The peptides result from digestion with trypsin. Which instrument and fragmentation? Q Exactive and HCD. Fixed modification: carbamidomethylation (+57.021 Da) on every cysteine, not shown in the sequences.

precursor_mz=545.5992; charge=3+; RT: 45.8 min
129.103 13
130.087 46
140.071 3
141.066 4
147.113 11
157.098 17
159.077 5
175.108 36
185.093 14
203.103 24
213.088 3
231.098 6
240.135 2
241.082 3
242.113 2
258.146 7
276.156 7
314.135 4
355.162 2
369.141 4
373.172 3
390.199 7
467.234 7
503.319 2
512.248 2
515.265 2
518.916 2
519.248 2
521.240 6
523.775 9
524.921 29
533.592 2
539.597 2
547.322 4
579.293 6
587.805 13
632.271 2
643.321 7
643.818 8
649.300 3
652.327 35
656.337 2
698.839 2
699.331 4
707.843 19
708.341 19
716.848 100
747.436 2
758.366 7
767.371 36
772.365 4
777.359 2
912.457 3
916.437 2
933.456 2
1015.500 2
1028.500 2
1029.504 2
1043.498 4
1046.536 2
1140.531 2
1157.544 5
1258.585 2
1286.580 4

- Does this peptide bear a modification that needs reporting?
  Modifications to report: none.

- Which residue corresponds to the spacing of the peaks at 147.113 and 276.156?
  The match is glutamate (E): gap 129.043, residue mass 129.043.

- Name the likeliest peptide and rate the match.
  TTEEQLRQQMNEK
Confidence: firm, 99%

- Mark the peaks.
  y1-H2O = 129.103; y1-NH3 = 130.087; y1 = 147.113; a2 = 175.108; b2-H2O = 185.093; b2 = 203.103; internal TE-H2O = 213.088; internal TE = 231.098; y2-H2O = 258.146; y2 = 276.156; b3-H2O = 314.135; y3-NH3 = 373.172; y3 = 390.199; y7(2+) = 467.234; y8-NH3(2+) = 515.265; y4 = 521.240; y8(2+) = 523.775; precursor-H2O(3+) = 539.597; y9-NH3(2+) = 579.293; y9(2+) = 587.805; y5-NH3 = 632.271; y10-H2O(2+) = 643.321; y10-NH3(2+) = 643.818; y5 = 649.300; y10(2+) = 652.327; y11-H2O(2+) = 707.843; y11-NH3(2+) = 708.341; y11(2+) = 716.848; y12-H2O(2+) = 758.366; y12(2+) = 767.371; y6 = 777.359; y7-NH3 = 916.437; y7 = 933.456; y8 = 1046.536

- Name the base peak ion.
  m/z 716.848, ion y11(2+), the last 11 residues (EEQLRQQMNEK), charge 2+.

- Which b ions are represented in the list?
  b2.

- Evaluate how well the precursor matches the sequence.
  The calculated value is m/z 545.5983, and the resulting error is +1.7 ppm.